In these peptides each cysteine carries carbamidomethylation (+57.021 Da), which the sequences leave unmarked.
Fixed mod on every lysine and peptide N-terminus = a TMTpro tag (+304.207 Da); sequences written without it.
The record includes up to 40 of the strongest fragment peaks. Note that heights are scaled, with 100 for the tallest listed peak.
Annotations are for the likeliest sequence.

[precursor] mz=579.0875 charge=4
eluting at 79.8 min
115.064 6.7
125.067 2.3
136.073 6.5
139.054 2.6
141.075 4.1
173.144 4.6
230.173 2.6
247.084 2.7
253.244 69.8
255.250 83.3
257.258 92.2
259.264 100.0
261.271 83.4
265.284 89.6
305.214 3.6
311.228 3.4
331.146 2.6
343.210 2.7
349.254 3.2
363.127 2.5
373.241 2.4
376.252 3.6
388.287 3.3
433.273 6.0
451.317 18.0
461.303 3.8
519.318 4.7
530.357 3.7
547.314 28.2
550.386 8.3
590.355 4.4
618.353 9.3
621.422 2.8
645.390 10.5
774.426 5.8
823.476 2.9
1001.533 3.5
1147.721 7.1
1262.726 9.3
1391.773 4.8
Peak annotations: 451.32 y1 +K | 550.39 y2 +V | 621.42 y3 +A | 823.48 y5 +DS | 376.25 b1 +A | 433.27 b2 +G | 547.31 b3 +N | 618.35 b4 +A | 1147.72 b6 +PK | 1262.73 b7 +D | 1391.77 b8 +E | 519.32 a3 | 590.36 a4 | 305.21 cleaved tag
Best hit: AGNAPKDEVDSAVK (highly likely)
Mods: only the fixed ones | Elemental formula: C82[13C]21H172N20[15N]6O32 | Bonds covered: 11 of 13 | From protein: Tryptophan--tRNA ligase, cytoplasmic (Wars1, A0A8C2MNR7) | Residues: 32-45 | Organism: Cricetulus griseus

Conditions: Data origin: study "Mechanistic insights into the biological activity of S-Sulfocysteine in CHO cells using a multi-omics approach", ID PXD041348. Origin (species): Cricetulus griseus. Conditions of this sample: run type: fraction series; strain: CHO-K1 GS; material: cells; extract: tryptic peptides, high pH reversed-phase fraction; fraction: fraction 2. The digest was prepared with trypsin. Source instrument: timsTOF Pro.